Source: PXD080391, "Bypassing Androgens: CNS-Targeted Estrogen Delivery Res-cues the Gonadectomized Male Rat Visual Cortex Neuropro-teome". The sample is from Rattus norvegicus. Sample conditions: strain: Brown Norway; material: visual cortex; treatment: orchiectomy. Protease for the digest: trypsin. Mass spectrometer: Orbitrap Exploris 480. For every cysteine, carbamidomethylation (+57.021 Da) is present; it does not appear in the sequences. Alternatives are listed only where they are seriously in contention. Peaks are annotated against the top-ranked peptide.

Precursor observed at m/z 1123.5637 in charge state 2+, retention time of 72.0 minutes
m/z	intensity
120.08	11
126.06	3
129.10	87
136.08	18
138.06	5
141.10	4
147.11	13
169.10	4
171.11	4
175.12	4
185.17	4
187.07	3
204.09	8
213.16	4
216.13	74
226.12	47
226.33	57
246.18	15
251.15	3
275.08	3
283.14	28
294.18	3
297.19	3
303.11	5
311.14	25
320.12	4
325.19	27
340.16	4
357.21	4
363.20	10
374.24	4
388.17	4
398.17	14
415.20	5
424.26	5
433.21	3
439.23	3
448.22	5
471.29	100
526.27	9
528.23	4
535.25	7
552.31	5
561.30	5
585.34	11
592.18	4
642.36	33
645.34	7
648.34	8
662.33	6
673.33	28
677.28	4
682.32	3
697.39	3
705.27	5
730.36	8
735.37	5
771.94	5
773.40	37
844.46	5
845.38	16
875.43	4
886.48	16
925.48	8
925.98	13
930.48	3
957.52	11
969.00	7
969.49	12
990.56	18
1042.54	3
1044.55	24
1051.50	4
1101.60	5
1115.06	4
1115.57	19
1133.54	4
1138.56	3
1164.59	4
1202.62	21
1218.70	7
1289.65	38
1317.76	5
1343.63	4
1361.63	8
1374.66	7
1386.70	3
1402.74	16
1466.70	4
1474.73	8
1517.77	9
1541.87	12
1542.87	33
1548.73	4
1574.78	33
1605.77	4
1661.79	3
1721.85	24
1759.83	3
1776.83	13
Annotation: 147.11 [y1]; 294.18 [y2]; 990.56 [y9]; 1541.87 [y14]; 592.18 [b6]; 705.27 [b7]; 129.10 [y1-18]; 1101.60 [y10-17]; 677.28 [a7]; 1115.06 [precursor-17^2]; 120.08 [Imm-F]
ID: MADCGGLPQVVQPGKLTEAFK
Estimated confidence: very likely, 90%
Chemical formula: C98H160N26O30S2
Bonds covered: 5 of 20
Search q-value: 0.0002